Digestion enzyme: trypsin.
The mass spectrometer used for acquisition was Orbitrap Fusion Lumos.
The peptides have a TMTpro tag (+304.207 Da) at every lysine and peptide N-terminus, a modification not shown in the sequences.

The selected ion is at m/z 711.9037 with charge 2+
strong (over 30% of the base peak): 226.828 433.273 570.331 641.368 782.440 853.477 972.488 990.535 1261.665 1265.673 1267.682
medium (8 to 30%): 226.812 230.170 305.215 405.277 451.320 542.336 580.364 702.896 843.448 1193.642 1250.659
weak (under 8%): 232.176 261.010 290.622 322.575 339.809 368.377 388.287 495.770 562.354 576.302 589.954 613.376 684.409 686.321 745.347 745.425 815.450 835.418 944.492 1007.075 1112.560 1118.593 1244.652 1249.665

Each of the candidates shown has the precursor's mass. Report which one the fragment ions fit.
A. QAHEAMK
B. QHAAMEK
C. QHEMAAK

Best fit: B
The matched b and y ions number 7 for A, 11 for B and 7 for C.

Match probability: 0.95
Annotation: 451.320 is y1 | 580.364 is y2 | 782.440 is y4 | 853.477 is y5 | 990.535 is y6 | 495.770 is y6(2+) | 433.273 is b1 | 570.331 is b2 | 641.368 is b3 | 843.448 is b5 | 972.488 is b6 | 562.354 is y2-18 | 405.277 is a1 | 542.336 is a2 | 613.376 is a3 | 815.450 is a5 | 944.492 is a6 | 702.896 is prec-18(2+) | 305.215 is whole tag